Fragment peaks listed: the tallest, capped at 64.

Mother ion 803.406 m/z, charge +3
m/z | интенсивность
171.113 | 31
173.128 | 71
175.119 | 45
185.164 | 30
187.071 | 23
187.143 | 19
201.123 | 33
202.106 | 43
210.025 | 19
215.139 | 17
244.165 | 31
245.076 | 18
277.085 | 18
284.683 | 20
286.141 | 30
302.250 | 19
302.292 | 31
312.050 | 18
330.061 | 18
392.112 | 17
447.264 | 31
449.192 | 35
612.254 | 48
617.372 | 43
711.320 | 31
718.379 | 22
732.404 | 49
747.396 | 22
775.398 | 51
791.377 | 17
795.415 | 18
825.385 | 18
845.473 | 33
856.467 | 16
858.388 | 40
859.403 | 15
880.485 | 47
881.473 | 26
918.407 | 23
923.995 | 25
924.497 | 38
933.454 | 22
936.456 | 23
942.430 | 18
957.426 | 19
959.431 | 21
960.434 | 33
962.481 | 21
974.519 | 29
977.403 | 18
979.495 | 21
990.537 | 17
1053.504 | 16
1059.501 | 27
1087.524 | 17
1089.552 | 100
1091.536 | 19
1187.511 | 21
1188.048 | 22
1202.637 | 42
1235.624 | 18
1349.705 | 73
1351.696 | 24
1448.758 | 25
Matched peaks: 171.113: b2 | 175.119: y1 | 286.141: b3 | 392.112: DEM[Oxidation] internal | 447.264: y4 | 617.372: y6 | 732.404: y7 | 845.473: y8 | 880.485: y16++ | 923.995: y17++ | 924.497: y17++ 13C | 942.430: b9-H2O | 960.434: b9 | 974.519: y9 | 1059.501: b10 | 1089.552: y10 | 1202.637: y11 | 1349.705: y12 | 1448.758: y13
Match: VADEM[Oxidation]SPTLVFIDEIDAVGSKR
Certainty: near certain
Modified residues: oxidation on M5
Chemical formula: C104H170N26O37S
Theoretical neutral mass: 2407.1941 Da
Share of listed intensity explained: 40%
Neutral mass: 2407.196 Da
Residues whose order the peaks leave open: V1-A2, E4-M5, P7-L9, A17-V18, G19-K21

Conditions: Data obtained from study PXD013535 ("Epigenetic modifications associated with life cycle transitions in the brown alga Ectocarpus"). Sample origin: Ectocarpus siliculosus. The study surveys histone post-translational modifications in the brown alga Ectocarpus by mass spectrometry of gel-purified histones. It combines this census with ChIP-seq and RNA-seq of sporophyte and gametophyte generations to relate histone marks to generation-biased gene expression. The deposited runs are identification runs. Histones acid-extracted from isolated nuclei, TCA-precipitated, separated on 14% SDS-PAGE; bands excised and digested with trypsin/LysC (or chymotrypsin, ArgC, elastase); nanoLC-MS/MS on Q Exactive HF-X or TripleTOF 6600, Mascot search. Sample details: strain: Ec32; material: histones from isolated nuclei; extract: acid-extracted histones, SDS-PAGE gel band, protease digest. Proteins were cut into peptides with trypsin. Instrument and fragmentation method: Q Exactive HF-X, HCD.